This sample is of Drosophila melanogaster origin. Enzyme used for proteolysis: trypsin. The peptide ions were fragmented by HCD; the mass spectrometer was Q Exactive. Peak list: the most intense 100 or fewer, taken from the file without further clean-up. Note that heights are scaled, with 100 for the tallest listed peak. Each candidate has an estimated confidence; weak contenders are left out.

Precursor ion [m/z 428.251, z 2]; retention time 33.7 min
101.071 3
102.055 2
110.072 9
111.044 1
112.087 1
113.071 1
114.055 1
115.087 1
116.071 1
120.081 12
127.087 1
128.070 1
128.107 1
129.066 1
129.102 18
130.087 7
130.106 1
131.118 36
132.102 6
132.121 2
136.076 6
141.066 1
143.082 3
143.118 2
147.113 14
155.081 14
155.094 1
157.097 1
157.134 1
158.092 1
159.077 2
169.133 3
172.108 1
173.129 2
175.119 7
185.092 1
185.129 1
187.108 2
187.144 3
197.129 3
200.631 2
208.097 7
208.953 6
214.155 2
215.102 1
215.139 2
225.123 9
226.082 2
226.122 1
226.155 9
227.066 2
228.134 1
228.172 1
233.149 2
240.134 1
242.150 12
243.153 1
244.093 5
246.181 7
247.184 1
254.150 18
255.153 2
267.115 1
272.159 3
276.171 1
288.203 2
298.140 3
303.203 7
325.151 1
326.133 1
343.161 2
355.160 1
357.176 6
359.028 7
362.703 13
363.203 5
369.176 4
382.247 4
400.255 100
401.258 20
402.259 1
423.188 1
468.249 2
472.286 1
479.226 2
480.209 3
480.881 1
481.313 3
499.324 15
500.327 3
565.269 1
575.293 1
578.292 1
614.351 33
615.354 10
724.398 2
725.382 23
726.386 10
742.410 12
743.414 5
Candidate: LQDVPGVK
P(correct): 99%
Modifications: none
Formula: C38H66N10O12
Theoretical neutral mass: 854.4862 Da
Intensity explained: 69%
Protein's organism: Drosophila melanogaster
Order taken from the database: none
Matched peaks:
immonium Q	101.071
int(PG-CO)	127.087
y1-H2O	129.102
y1-NH3	130.087
y1-H2O 13C	130.106
y1	147.113
int(PG)	155.081
int(GV)	157.097
int(VP-CO)	169.133
int(DV-CO)	187.108
int(VP)	197.129
y4++	200.631
a2	214.155
int(DV)	215.102
b2-NH3	225.123
y2-H2O	228.172
b2	242.150
b2 13C	243.153
int(QD)	244.093
y2	246.181
y2 13C	247.184
int(VPG)	254.150
int(VPG) 13C	255.153
y3	303.203
int(QDV)	343.161
b3	357.176
y7-H2O++	362.703
y7-H2O++ 13C	363.203
int(DVPG)	369.176
y4-H2O	382.247
y4	400.255
y4 13C	401.258
y4 13C2	402.259
y5	499.324
y5 13C	500.327
y6	614.351
y6 13C	615.354
y7-H2O	724.398
y7-NH3	725.382
y7-NH3 13C	726.386
y7	742.410
y7 13C	743.414